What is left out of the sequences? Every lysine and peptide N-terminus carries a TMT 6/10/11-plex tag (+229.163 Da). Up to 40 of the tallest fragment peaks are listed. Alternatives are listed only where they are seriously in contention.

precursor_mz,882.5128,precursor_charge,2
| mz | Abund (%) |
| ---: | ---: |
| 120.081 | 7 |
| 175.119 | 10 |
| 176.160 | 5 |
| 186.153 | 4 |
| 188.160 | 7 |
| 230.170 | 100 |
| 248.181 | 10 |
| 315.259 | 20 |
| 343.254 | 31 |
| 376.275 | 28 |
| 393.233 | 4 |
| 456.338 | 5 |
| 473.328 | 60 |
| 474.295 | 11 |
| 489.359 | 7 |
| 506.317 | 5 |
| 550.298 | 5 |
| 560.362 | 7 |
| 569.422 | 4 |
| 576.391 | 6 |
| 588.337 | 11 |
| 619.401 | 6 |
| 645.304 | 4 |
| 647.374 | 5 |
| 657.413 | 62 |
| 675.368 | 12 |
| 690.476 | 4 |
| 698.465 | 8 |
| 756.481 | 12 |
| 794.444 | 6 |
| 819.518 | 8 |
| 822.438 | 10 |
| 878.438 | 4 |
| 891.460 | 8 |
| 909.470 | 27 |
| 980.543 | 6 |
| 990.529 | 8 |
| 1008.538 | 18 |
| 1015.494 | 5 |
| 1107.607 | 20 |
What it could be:
* IMNSFSVVPSPK: 99%
Monoisotopic mass: 1763.0057 Da | Error: +3.0 ppm | Intensity explained: 81% | Backbone bonds with an ion: 11 of 11 | Source protein: Tubulin beta chain (betaTub97EF, Q9VAX7) | Location: 163-174 | Neutral mass: 1763.011 Da | Order not shown by the fragments: none
Annotation: {"Imm-F": 120.081, "tag ion": 230.170, "a1": 315.259, "b1": 343.254, "y1": 376.275, "y2": 473.328, "b2": 474.295, "y3": 560.362, "b3": 588.337, "a4": 647.374, "y4": 657.413, "b4": 675.368, "y5": 756.481, "a5": 794.444, "b5": 822.438, "b6-H2O": 891.460, "b6": 909.470, "a7": 980.543, "b7-H2O": 990.529, "b7": 1008.538, "b8": 1107.607}

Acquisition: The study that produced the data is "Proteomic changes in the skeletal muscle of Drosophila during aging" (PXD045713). Species of origin: Drosophila melanogaster. Sample details: run type: fraction series; strain: w1118; material: thorax (skeletal muscle), male; mixed conditions: age 1 week and 8 weeks; fraction: 15. Enzymatic digestion was performed using trypsin. These are HCD spectra acquired on Orbitrap Fusion.